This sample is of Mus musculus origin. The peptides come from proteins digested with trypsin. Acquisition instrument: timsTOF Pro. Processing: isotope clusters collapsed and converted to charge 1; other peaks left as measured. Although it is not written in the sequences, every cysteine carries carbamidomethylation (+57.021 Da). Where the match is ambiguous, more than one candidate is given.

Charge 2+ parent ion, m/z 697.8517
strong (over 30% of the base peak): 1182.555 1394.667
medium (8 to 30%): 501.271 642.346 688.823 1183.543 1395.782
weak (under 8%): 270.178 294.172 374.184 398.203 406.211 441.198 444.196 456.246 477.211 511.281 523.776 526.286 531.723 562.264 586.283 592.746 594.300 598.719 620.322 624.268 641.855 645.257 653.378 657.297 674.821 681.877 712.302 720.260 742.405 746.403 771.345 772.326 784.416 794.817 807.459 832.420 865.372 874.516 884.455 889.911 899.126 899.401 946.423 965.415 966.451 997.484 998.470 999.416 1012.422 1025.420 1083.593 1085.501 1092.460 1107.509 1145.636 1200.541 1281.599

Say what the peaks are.
657.297	y5
771.345	y7 +GG
899.401	y8 +Q
998.470	y9 +V
1085.501	y10 +S
1182.555	y11 +P
441.198	y8-H2O++

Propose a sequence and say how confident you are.
1. VLPSVQGGGFDYR (confidence 99%)

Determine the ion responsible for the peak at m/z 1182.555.
m/z 1182.555 is y11: the last 11 residues (PSVQGGGFDYR), charge 1+.

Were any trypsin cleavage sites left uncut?
No, none.

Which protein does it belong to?
Fibrous sheath-interacting protein 2 (Fsip2, A2ARZ3), residues 3809 to 3821.